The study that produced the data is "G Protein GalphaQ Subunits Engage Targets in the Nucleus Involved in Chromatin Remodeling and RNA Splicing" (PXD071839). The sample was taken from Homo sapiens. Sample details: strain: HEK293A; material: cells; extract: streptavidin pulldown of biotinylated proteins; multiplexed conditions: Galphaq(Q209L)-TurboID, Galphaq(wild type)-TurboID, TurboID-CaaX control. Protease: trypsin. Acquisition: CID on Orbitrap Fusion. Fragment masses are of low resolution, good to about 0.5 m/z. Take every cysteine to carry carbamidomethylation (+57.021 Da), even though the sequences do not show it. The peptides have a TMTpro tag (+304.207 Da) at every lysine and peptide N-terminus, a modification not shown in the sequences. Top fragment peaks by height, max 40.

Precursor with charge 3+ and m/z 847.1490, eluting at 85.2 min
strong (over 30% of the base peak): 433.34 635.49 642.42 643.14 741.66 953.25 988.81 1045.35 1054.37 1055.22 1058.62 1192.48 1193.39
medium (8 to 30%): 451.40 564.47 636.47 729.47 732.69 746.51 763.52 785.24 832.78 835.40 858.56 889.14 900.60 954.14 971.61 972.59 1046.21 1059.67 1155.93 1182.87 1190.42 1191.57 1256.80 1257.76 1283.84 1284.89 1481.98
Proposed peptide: QPAQELSPTPGGTAHQALK
Confidence: 99%
PTMs: only the fixed ones; Formula: C99[13C]14H185N27[15N]4O34; Calculated monoisotopic mass: 2538.4051 Da; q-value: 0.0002; Organism: Homo sapiens; Measured neutral mass: 2538.425 Da; Residues the ladder does not order: P2-Q4, L6-S7, P8-T9, P10-A14
Peaks accounted for: 451.40 [y(1)], 564.47 [y(2)], 635.49 [y(3)], 763.52 [y(4)], 900.60 [y(5)], 1283.84 [y(10)], 642.42 [y(10)²⁺], 1481.98 [y(12)], 741.66 [y(12)²⁺], 1054.37 [y(18)²⁺], 433.34 [b(1)], 729.47 [b(4)], 858.56 [b(5)], 1058.62 [b(7)], 1256.80 [b(9)], 889.14 [b(15)²⁺], 953.25 [b(16)²⁺], 988.81 [b(17)²⁺], 1045.35 [b(18)²⁺], 746.51 [y(4)-NH3], 732.69 [y(12)-H2O²⁺], 832.78 [y(14)-H2O²⁺], 785.24 [y(13)²⁺ or b(13)²⁺], 971.61 [y(6) or b(6)], 636.47 [y(3) M+1], 1059.67 [b(7) M+1], 1257.76 [b(9) M+1], 1284.89 [y(10) M+1]